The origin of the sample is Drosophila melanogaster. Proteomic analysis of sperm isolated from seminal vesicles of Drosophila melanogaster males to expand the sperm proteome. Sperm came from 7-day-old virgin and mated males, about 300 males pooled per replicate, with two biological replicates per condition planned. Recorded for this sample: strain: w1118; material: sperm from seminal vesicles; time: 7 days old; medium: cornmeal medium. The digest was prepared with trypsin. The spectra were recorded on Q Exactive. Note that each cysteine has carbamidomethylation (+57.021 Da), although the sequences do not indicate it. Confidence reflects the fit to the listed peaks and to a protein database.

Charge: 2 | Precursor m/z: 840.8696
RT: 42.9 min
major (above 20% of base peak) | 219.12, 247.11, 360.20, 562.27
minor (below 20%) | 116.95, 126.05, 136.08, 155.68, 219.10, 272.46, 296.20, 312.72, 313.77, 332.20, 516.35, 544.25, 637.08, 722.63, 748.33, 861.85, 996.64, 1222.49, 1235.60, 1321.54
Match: M(+15.99)VIVNCAEGEPGTCK
Estimated probability: 90%
Monoisotopic mass: 1679.7317 Da | Observed mass: 1679.725 Da | Order taken from the database: M1-V2, N5-E8, G9-E10, P11-K15
Peak assignments:
219.12: a(2)
247.11: b(2)
296.20: b(3)-CH4SO
332.20: a(3)
360.20: b(3)
544.25: y(5)-H2O
562.27: y(5)
748.33: y(7)
1222.49: y(11)
1321.54: y(12)